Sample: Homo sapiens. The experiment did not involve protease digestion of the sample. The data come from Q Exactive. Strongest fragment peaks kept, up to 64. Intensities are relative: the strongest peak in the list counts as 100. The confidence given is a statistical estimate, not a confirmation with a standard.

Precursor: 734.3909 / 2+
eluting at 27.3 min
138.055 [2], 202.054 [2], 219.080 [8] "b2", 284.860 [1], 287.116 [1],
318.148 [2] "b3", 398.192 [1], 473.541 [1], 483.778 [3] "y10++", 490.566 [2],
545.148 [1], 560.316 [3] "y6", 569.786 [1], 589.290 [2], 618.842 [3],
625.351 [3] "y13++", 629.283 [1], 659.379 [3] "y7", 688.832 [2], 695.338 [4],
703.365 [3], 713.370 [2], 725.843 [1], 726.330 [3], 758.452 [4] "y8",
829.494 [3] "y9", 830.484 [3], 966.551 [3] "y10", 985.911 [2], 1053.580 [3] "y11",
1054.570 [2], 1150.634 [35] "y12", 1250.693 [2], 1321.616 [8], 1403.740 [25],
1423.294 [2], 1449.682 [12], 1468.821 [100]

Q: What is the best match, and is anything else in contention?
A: AM[Oxidation]VPSHAVVARTVGG
Match probability: 99%
Other possibilities: nothing close

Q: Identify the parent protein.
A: Serotransferrin (TF, Q29443, Bos taurus), residues 267 to 281.